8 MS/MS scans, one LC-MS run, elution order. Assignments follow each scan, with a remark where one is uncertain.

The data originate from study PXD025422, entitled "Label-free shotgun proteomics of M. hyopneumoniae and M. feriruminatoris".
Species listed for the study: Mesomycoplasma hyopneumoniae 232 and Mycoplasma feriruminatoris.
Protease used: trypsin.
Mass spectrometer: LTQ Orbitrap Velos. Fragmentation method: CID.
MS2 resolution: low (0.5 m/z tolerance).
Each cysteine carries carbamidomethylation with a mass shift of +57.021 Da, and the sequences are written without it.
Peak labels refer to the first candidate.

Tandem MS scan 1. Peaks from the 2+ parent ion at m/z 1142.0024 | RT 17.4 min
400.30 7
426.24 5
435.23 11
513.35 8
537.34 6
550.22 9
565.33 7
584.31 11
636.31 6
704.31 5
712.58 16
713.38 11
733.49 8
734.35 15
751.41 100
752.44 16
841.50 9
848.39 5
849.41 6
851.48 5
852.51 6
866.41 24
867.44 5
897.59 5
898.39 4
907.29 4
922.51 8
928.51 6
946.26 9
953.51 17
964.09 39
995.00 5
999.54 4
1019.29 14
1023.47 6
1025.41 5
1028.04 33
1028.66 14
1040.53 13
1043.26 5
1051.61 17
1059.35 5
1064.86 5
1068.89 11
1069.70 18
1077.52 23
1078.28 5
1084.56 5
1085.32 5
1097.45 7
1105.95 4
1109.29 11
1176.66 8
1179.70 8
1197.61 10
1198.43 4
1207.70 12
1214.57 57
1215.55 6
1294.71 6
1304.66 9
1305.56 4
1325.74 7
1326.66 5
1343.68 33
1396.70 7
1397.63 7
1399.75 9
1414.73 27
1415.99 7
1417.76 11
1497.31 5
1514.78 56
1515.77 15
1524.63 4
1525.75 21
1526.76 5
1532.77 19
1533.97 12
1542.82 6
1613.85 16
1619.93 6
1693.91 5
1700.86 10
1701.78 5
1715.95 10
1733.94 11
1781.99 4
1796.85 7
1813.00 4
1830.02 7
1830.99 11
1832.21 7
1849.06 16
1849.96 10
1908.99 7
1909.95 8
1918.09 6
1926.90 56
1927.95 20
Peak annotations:
435.23  y4
550.22  y5 +D
751.41  y7 +SN
866.41  y8 +N[Deamidated]
953.51  y9 +S
1040.53  y10 +S
1214.57  y12 +SS
1343.68  y13 +E
1414.73  y14 +A
1542.82  y15 +Q
1613.85  y16 +A
1700.86  y17 +S
1926.90  y19 +PE
964.09  y19 2+
1028.04  y20 2+ +K
1077.52  y21 2+ +V
1069.70  b10
1417.76  b14
1532.77  b15 +N[Deamidated]
1619.93  b16 +S
1733.94  b17 +N
733.49  y7-H2O
734.35  y7-NH3
848.39  y8-H2O
849.41  y8-NH3
1023.47  y10-NH3
1197.61  y12-NH3
1325.74  y13-H2O
1396.70  y14-H2O
1524.63  y15-H2O
1525.75  y15-NH3
1908.99  y19-H2O
1019.29  y20-H2O 2+
565.33  b5-H2O
852.51  b8-NH3
922.51  b9-H2O
1051.61  b10-H2O
1399.75  b14-H2O
1514.78  b15-H2O
841.50  a8
752.44  y7 isotope
867.44  y8 isotope
1198.43  y12-NH3 isotope
1215.55  y12 isotope
1526.76  y15-NH3 isotope
1533.97  b15 isotope
1701.78  y17 isotope
1909.95  y19-H2O isotope
1927.95  y19 isotope
Candidates, best first:
1. EVKPESAQAESSSSN[Deamidated]SNDSNSK (confidence 0.95)
2. EVKPESAQAESSSSNSN[Deamidated]DSNSK (confidence 0.05)
Same sequence; the site is what is uncertain.
Calculated mass: 2281.9782 Da
Error: +5.3 ppm
Neutral mass: 2281.990 Da

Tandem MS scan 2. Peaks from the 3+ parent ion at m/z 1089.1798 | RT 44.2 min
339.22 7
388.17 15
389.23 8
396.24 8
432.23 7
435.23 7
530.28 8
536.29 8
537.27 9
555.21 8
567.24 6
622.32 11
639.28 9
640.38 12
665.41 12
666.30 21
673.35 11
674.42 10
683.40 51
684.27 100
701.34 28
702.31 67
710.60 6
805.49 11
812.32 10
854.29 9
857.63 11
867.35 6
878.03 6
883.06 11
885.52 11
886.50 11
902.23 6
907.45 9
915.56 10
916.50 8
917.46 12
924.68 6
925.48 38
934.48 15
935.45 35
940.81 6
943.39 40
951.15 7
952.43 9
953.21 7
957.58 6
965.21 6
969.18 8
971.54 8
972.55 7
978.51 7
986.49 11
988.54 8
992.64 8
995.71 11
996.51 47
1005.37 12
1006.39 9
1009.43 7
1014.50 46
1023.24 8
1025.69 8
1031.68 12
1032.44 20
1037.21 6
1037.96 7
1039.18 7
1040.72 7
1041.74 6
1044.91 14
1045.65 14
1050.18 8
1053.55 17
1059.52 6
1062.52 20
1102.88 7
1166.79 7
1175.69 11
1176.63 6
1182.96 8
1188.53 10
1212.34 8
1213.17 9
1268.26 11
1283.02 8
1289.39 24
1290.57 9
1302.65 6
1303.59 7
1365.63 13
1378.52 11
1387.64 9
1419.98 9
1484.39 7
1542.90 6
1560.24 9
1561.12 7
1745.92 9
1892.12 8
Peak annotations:
805.49  y7
934.48  y8 +E
1005.37  y9 +A
1062.52  y10 +G
1175.69  y11 +L
1289.39  y12 +N
885.52  b8
1059.52  b10 +SS
530.28  b10 2+
1188.53  b11 +E
1302.65  b12 +N
702.31  b13 2+ +T
924.68  b17 2+
1166.79  b22 2+
673.35  y6-H2O
917.46  y8-NH3
640.38  b6-H2O
915.56  b17-H2O 2+
1560.24  b29 2+ or y29-H2O 2+
1006.39  y9 isotope
1176.63  y11 isotope
1290.57  y12 isotope
Candidates, best first:
1. KLTNNSNLSSENTSQN[Deamidated]NENLGAENSENTIK (confidence 0.25)
2. KLTNNSNLSSENTSQNNENLGAENSENTIK with an M+1 precursor (confidence 0.20)
3. KLTNNSNLSSENTSQNNEN[Deamidated]LGAENSENTIK (confidence 0.20)
4. KLTNNSNLSSEN[Deamidated]TSQNNENLGAENSENTIK (confidence 0.10)
Neutral mass: 3264.518 Da

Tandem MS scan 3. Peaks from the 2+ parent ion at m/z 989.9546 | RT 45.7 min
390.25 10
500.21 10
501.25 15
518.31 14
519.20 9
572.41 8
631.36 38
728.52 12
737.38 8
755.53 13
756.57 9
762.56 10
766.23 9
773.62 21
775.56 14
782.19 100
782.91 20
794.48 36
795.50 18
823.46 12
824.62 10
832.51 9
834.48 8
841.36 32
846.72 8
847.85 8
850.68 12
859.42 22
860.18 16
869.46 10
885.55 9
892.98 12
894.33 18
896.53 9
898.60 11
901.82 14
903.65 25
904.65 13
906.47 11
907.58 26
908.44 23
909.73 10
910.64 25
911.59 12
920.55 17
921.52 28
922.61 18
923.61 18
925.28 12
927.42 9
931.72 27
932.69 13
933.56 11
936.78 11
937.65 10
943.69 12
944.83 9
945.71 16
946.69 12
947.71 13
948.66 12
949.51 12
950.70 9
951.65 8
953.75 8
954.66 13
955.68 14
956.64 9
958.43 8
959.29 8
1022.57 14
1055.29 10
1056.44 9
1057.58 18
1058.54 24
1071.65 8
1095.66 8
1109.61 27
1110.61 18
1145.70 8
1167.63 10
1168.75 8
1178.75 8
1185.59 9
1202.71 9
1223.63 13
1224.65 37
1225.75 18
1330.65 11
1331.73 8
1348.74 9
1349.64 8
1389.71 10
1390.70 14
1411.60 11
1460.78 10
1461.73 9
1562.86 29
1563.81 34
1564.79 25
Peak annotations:
390.25  y3 +NEK
518.31  y4 +Q
631.36  y5 +I
794.48  y6 +Y
907.58  y7 +L
1022.57  y8 +D
1109.61  y9 +S
1224.65  y10 +N[Deamidated]
1563.81  y13 +PNQ
782.19  y13 2+
954.66  y16 2+ +SQE
755.53  b7
1185.59  b11
501.25  y4-NH3
737.38  b7-H2O
1167.63  b11-H2O
1330.65  b12-H2O
795.50  y6 isotope
1110.61  y9 isotope
1168.75  b11-H2O isotope
1225.75  y10 isotope
1564.79  y13 isotope
Candidates, best first:
1. ASQEPNQN[Deamidated]SDLYIQNEK (confidence 0.80)
2. ASQEPN[Deamidated]QNSDLYIQNEK (confidence 0.10)
3. ASQEPNQ[Deamidated]NSDLYIQNEK (confidence 0.05)
Same sequence; the site is what is uncertain.
Neutral mass: 1977.895 Da

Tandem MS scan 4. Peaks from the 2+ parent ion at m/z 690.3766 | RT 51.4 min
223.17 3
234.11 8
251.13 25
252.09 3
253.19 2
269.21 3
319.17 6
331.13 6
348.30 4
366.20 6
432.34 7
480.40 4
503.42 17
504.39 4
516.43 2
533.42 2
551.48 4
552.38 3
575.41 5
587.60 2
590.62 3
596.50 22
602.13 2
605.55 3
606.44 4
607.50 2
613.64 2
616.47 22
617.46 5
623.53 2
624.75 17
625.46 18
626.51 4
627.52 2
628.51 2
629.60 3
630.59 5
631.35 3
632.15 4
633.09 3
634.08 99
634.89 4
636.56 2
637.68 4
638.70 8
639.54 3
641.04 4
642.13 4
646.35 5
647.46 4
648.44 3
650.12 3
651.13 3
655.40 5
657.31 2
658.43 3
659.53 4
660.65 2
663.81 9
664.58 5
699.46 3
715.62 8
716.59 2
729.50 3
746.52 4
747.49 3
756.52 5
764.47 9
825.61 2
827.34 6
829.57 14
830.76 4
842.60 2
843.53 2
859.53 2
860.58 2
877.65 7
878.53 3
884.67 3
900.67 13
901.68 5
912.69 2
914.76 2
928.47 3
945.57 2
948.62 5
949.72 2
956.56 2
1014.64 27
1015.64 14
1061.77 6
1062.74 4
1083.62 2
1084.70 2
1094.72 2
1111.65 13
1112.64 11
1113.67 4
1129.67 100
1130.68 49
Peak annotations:
319.17  y3 +SGR
432.34  y4 +L
503.42  y5 +A
616.47  y6 +I
715.62  y7 +V
829.57  y8 +N
900.67  y9 +A
1014.64  y10 +N
1129.67  y11 +N[Deamidated]
634.08  y12 2+ +H
251.13  b2 +LH
366.20  b3 +N[Deamidated]
480.40  b4 +N
764.47  b7 +ANV
948.62  b9 +IA
1111.65  y11-H2O
348.30  b3-H2O
746.52  b7-H2O
859.53  b8-H2O
860.58  b8-NH3
223.17  a2
504.39  y5 isotope
617.46  y6 isotope
716.59  y7 isotope
830.76  y8 isotope
901.68  y9 isotope
949.72  b9 isotope
1015.64  y10 isotope
1130.68  y11 isotope
Candidates, best first:
1. LHN[Deamidated]NANVIALSGR (confidence 0.85)
2. LHNN[Deamidated]ANVIALSGR (confidence 0.10)
Same sequence; the site is what is uncertain.
Calculated mass: 1378.7317 Da
Error: +5.0 ppm
Neutral mass: 1378.739 Da

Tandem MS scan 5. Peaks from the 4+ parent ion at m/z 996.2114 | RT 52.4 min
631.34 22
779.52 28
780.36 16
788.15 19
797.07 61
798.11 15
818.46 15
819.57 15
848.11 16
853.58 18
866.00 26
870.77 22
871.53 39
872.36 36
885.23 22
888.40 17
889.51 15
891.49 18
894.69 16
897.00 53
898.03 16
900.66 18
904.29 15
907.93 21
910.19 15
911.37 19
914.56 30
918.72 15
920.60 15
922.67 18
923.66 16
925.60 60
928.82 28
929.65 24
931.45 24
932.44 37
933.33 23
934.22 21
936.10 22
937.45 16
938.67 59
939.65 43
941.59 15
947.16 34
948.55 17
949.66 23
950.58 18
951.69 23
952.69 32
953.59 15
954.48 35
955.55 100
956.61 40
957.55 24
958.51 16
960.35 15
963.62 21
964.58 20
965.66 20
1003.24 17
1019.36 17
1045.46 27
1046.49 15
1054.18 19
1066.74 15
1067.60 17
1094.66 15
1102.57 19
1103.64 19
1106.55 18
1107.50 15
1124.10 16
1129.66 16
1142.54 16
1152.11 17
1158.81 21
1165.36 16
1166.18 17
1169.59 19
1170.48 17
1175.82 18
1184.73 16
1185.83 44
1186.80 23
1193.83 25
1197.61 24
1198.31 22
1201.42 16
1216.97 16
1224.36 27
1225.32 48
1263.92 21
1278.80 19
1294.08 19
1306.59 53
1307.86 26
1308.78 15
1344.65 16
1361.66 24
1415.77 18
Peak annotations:
818.46  y7
932.44  y8 +N
1019.36  y9 +S
1106.55  y10 +S
797.07  y15 2+
897.00  y17 2+ +SL
954.48  y18 2+ +N[Deamidated]
1225.32  y23 2+
1169.59  b11
1094.66  b21 2+
1185.83  b23-H2O 2+
933.33  y8 isotope
1107.50  y10 isotope
1170.48  b11 isotope
Candidates, best first:
1. GQSQSQQTQPVSTSSPQTSQN[Deamidated]SLPNSTSSSNSVLENEK with an M+2 precursor (confidence 0.40)
2. GQSQSQQTQPVSTSSPQTSQNSLPN[Deamidated]STSSSNSVLENEK with an M+2 precursor (confidence 0.05)
Neutral mass: 3980.816 Da (M+2 peak)

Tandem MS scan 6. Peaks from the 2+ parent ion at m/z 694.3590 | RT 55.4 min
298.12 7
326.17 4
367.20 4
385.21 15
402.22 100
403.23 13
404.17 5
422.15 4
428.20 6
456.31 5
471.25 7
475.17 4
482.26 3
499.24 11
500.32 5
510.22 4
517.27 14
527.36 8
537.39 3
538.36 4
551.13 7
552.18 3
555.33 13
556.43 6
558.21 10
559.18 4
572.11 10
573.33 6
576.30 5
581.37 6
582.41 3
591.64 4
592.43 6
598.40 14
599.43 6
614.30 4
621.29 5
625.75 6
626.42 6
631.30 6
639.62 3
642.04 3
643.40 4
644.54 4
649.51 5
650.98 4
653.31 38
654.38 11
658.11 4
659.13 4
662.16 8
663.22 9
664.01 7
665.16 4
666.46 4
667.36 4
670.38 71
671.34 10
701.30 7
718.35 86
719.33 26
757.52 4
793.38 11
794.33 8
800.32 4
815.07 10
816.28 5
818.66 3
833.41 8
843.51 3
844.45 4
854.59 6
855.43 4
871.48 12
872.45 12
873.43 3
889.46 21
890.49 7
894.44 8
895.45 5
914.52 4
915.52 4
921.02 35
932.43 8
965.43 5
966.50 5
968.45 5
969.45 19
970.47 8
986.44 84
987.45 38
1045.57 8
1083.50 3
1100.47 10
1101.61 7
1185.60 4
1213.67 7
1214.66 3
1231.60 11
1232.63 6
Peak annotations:
402.22  y3 +NIR
517.27  y4 +N[Deamidated]
631.30  y5 +N
718.35  y6 +S
833.41  y7 +D
932.43  y8 +V
1045.57  y9 +L
1231.60  y10 +W
456.31  b3 +RWL
555.33  b4 +V
670.38  b5 +D
757.52  b6 +S
871.48  b7 +N
986.44  b8 +N[Deamidated]
1100.47  b9 +N
385.21  y3-NH3
499.24  y4-H2O
614.30  y5-NH3
701.30  y6-NH3
914.52  y8-H2O
326.17  b2-NH3
537.39  b4-H2O
538.36  b4-NH3
653.31  b5-NH3
968.45  b8-H2O
969.45  b8-NH3
1083.50  b9-NH3
428.20  a3
527.36  a4
1185.60  a10
403.23  y3 isotope
556.43  b4 isotope
654.38  b5-NH3 isotope
671.34  b5 isotope
719.33  y6 isotope
970.47  b8-NH3 isotope
987.45  b8 isotope
1101.61  b9 isotope
1232.63  y10 isotope
Candidates, best first:
1. RWLVDSNN[Deamidated]NIR (confidence 0.99)
Calculated mass: 1386.7004 Da
Error: +2.2 ppm
Neutral mass: 1386.703 Da

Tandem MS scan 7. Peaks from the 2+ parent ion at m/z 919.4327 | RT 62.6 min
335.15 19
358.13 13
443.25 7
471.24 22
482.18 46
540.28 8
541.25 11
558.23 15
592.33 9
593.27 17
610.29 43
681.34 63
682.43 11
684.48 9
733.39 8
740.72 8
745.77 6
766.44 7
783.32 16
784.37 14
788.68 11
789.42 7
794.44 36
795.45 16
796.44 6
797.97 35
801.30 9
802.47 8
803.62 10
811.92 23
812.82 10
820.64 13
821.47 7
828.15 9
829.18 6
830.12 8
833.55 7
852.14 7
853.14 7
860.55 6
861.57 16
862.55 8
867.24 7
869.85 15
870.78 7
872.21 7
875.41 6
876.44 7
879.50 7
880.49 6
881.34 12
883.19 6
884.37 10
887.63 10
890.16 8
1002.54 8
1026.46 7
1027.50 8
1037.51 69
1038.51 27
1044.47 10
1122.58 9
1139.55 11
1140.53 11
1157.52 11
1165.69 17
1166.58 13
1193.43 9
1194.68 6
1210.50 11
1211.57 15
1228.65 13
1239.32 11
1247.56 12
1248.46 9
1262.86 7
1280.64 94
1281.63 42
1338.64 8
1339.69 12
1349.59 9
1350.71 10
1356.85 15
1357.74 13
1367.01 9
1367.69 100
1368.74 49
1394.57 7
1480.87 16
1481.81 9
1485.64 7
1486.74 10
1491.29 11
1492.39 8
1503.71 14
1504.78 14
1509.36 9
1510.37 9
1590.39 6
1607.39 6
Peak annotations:
335.15  y3 +STK
482.18  y4 +F
610.29  y5 +Q
681.34  y6 +A
794.44  y7 +L
1037.51  y9 +DQ
1165.69  y10 +Q
1280.64  y11 +N[Deamidated]
1367.69  y12 +S
684.48  y12 2+
1480.87  y13 +L
797.97  y14 2+ +N
358.13  b3 +DQN
471.24  b4 +L
558.23  b5 +S
801.30  b7 +N[Deamidated]Q
1044.47  b9 +DQ
1157.52  b10 +L
1228.65  b11 +A
1503.71  b13 +QF
592.33  y5-H2O
593.27  y5-NH3
1349.59  y12-H2O
540.28  b5-H2O
541.25  b5-NH3
783.32  b7-H2O
1026.46  b9-H2O
1027.50  b9-NH3
1139.55  b10-H2O
1140.53  b10-NH3
1210.50  b11-H2O
1211.57  b11-NH3
1338.64  b12-H2O
1485.64  b13-H2O
443.25  a4
682.43  y6 isotope
795.45  y7 isotope
1038.51  y9 isotope
1166.58  y10 isotope
1281.63  y11 isotope
1368.74  y12 isotope
1481.81  y13 isotope
1504.78  b13 isotope
Candidates, best first:
1. DQNLSN[Deamidated]QDQLAQFSTK (confidence 0.55)
2. DQNLSNQ[Deamidated]DQLAQFSTK (confidence 0.40)
Same sequence; the site is what is uncertain.
Neutral mass: 1836.851 Da

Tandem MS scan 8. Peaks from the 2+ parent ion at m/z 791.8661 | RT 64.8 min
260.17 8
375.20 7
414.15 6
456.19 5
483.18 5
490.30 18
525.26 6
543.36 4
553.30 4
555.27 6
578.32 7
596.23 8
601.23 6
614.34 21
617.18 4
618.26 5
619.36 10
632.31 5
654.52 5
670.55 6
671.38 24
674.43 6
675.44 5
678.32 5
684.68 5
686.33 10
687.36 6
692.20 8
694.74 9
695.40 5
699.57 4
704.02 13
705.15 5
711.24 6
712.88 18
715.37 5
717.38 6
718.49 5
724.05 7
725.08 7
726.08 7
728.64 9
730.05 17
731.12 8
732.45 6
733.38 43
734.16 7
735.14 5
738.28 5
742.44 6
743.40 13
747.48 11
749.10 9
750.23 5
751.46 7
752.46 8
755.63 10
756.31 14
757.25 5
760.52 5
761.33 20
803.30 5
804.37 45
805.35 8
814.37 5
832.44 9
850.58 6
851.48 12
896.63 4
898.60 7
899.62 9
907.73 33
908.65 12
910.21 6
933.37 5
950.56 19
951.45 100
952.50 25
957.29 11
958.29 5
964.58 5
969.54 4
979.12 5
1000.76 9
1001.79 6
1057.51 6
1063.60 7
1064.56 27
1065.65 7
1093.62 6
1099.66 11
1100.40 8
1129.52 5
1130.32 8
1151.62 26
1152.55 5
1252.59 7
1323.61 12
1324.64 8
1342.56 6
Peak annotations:
260.17  y2 +LK
375.20  y3 +D
490.30  y4 +N[Deamidated]
619.36  y5 +E
733.38  y6 +N
804.37  y7 +A
951.45  y8 +F
1064.56  y9 +L
1151.62  y10 +S
1252.59  y11 +T
712.88  y13 2+ +N[Deamidated]G
756.31  y14 2+ +S
632.31  b7
850.58  b9 +FA
964.58  b10 +N
1093.62  b11 +E
1323.61  b13 +N[Deamidated]D
715.37  y6-H2O
704.02  y13-H2O 2+
747.48  y14-H2O 2+
414.15  b5-H2O
614.34  b7-H2O
761.33  b8-H2O
832.44  b9-H2O
805.35  y7 isotope
952.50  y8 isotope
1065.65  y9 isotope
1152.55  y10 isotope
1324.64  b13 isotope
Candidates, best first:
1. ASN[Deamidated]GTSLFANEN[Deamidated]DLK (confidence 0.95)
Calculated mass: 1581.7158 Da
Error: +1.1 ppm
Neutral mass: 1581.718 Da